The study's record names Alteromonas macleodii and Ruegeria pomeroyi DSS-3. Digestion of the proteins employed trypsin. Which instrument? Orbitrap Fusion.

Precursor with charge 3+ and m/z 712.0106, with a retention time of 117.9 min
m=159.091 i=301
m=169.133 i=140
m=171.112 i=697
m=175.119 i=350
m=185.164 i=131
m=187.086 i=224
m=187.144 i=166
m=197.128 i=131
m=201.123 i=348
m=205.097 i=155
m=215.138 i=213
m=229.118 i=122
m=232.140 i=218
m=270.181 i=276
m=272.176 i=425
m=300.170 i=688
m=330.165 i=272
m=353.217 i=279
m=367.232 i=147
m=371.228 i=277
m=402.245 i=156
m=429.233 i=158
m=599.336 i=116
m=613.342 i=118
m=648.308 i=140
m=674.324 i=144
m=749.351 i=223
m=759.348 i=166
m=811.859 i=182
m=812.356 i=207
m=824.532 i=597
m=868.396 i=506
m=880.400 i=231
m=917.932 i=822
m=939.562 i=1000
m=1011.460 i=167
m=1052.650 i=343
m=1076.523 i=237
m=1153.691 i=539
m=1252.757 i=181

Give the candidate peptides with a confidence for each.
LWVLC(+57.02)DRDPVMTWTEGR (confidence 99%)

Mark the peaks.
175.119 y1 +R; 232.140 y2 +G; 648.308 y5 +WTE; 749.351 y6 +T; 880.400 y7 +M; 1076.523 y9 +PV; 674.324 y11++ +RD; 811.859 y13++ +C(+57.02)D; 868.396 y14++ +L; 917.932 y15++ +V; 300.170 b2 +LW; 272.176 a2; 159.091 W immonium; 812.356 y13++ iso1
Likely co-fragmented peptide: AVVTLDLPVIQVR, 2+, precursor 711.94. Ions: 171.112 b2; 270.181 b3; 371.228 b4; 402.245 y3; 599.336 b6; 824.532 y7; 939.562 y8; 1052.650 y9; 1153.691 y10; 1252.757 y11